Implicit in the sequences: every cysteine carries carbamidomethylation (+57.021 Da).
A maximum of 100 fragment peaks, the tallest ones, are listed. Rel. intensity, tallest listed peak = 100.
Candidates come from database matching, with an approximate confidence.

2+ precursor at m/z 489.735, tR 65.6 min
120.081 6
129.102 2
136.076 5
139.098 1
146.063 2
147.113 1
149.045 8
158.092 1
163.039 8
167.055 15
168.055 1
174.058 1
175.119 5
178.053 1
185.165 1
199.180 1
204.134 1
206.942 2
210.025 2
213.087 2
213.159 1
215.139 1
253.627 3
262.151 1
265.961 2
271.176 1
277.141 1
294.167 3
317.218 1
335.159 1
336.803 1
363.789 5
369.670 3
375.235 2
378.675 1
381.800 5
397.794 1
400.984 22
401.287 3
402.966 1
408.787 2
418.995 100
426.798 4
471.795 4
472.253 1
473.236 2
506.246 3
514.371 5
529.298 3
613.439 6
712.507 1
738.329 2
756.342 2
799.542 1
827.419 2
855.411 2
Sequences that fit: {"(ac)-MEFPDLGK": "strong"}
Share of listed intensity explained: 7%; Cleavages seen: 5 of 7; Organism: Homo sapiens; Order taken from the database: E2-F3, P4-D5
What each peak is: immonium F (120.081), y1-H2O (129.102), a1 (146.063), y1 (147.113), b1 (174.058), y2 (204.134), y3 (317.218), y5 (529.298)
Probably co-isolated: RHPDYSVVLLLR/3 at m/z 489.95, with y1 (175.119), b2 (294.167), y3 (401.287), b4 (506.246), y4 (514.371), y5 (613.439), y6 (712.507), b6 (756.342), y7 (799.542), b7 (855.411)

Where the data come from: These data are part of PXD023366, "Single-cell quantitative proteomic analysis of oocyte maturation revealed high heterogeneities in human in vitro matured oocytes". The sample comes from Homo sapiens. Sample details: material: oocyte (single cell); time: metaphase II; treatment: in vitro maturation. Digestion was done with trypsin. Fragmentation: HCD; instrument: Q Exactive HF.